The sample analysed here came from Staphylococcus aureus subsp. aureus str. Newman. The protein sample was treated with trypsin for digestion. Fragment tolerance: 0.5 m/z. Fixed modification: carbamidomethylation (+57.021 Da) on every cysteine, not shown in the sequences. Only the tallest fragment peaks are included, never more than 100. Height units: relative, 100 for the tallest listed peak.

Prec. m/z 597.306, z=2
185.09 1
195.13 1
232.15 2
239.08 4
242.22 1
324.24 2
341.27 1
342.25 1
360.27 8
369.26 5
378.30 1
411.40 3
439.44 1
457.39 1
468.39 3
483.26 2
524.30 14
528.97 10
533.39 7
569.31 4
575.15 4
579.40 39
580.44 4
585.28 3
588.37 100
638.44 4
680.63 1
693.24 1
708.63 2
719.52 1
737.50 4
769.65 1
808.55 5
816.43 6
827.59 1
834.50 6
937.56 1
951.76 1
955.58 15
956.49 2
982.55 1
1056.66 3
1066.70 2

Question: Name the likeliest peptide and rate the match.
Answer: HTFAVYDGRK 99%

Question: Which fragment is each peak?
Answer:
y5 638.44
y6 +V 737.50
y7 +A 808.55
y8 +F 955.58
y9 +T 1056.66
y9++ 528.97
b2 +HT 239.08
b7 834.50
b9++ +GR 524.30
b7-H2O 816.43
precursor-H2O++ 588.37
y8 iso1 956.49

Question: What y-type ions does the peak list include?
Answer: y5, y6, y7, y8 and y9.